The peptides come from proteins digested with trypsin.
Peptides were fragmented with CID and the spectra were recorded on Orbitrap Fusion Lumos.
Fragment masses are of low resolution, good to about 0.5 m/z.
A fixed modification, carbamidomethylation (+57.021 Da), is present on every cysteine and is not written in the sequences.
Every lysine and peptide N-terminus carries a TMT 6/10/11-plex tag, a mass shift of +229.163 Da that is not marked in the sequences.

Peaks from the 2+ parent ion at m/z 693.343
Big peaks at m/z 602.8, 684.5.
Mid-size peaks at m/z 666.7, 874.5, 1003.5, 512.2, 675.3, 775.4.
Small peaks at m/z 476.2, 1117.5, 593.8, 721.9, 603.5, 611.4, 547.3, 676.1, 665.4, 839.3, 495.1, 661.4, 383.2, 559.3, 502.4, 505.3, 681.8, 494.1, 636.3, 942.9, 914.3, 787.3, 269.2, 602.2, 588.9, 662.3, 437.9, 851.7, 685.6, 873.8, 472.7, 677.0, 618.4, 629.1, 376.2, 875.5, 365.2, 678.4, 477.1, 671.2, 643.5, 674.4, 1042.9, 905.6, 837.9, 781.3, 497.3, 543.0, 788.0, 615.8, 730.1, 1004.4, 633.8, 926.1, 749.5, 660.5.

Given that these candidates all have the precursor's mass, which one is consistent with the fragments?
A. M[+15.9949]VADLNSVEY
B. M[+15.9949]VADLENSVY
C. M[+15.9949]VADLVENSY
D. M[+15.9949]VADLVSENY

Answer: C
Matched b and y ions per candidate: 7 for A, 6 for B, 12 for C and 8 for D.

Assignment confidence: confident
Peak labels: 269.2 = y2 | 365.2 = y3-H2O | 383.2 = y3 | 476.2 = b2 | 477.1 = b2+i | 494.1 = y4-H2O | 495.1 = y4-NH3 | 512.2 = y4 | 547.3 = b3 | 611.4 = y5 | 662.3 = b4 | 684.5 = parent-H2O(2+) | 775.4 = b5 | 839.3 = y7 | 874.5 = b6 | 875.5 = b6+i | 1003.5 = b7 | 1004.4 = b7+i | 1117.5 = b8